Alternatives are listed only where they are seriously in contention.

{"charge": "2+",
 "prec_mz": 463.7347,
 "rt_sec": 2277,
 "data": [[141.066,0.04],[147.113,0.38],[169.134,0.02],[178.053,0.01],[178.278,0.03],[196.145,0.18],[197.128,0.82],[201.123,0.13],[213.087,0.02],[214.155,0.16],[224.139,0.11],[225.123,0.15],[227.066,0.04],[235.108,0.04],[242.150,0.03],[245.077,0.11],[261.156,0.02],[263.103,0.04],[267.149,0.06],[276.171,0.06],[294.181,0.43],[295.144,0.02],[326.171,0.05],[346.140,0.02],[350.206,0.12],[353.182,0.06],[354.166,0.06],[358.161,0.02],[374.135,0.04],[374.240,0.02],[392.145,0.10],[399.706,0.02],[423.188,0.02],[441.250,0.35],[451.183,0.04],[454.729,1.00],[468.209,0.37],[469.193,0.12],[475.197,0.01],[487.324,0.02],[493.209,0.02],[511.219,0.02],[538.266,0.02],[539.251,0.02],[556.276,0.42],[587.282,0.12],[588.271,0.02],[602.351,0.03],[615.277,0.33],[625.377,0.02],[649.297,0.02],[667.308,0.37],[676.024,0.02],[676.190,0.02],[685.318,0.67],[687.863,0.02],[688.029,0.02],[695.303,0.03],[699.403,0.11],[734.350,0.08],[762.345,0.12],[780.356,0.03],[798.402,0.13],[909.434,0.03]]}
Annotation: y1 147.113, y2 294.181, y3 441.250, y4 556.276, y5 685.318, y6 798.402, y6²⁺ 399.706, b2 242.150, b6 780.356, y2-H2O 276.171, y4-H2O 538.266, y4-NH3 539.251, y5-H2O 667.308, b2-H2O 224.139, b2-NH3 225.123, b3-H2O 353.182, b3-NH3 354.166, b4-H2O 468.209, b4-NH3 469.193, b5-H2O 615.277, b6-H2O 762.345, a2 214.155, prec-H2O²⁺ 454.729, int ED-H2O 227.066, int DF-CO 235.108, int ED 245.077, int DF 263.103, int FF-CO 267.149, int FF 295.144, int LED 358.161, int EDF-H2O 374.135, int EDF 392.145
Proposed sequence: QLEDFFK
Confidence: 99%
Modified residues: none
Precursor error: +0.3 ppm
Intensity explained: 73%
Bond coverage: 6 of 6
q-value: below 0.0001
Source protein: Ribosomal protein S6 kinase delta-1 (RPS6KC1, Q96S38)
Residues: 120-126
Taxon: Homo sapiens
Looks chimeric with: DLPDILNK (2+, m/z 464.26): y2 261.156, b3 326.171, y3 374.240, y4 487.324, y5 602.351, y6 699.403

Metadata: Species in the dataset: Homo sapiens and Mus musculus. PAC digest on HILIC beads (KingFisher) with trypsin; nanoLC on 25 cm Aurora C18 column, 70 min gradient; Orbitrap Fusion Lumos, DIA mode (45 windows). Recorded for this sample: genotype: JMJD5 catalytically dead mutant. Protein cleavage by trypsin. Data were collected with HCD fragmentation on Orbitrap Fusion Lumos.